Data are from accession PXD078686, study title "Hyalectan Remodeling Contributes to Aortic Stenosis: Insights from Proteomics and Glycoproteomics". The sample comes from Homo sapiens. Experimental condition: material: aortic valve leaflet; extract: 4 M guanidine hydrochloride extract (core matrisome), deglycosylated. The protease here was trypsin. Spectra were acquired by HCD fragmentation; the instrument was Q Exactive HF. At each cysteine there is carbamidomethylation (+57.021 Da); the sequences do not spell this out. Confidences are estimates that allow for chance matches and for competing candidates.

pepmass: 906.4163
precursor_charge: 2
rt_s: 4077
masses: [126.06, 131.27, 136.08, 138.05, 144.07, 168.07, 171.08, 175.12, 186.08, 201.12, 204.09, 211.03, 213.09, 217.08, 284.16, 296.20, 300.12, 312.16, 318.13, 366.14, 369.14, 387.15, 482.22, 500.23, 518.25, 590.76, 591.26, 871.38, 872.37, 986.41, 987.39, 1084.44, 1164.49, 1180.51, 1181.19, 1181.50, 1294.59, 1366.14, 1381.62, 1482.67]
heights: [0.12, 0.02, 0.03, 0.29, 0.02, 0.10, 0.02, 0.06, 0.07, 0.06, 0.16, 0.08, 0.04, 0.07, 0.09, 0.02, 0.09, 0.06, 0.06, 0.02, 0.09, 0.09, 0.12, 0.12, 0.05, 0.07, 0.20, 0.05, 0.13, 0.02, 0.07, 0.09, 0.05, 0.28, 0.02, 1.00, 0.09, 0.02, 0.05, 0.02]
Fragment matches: none
Peptide: unidentified
Observed mass: 1810.818 Da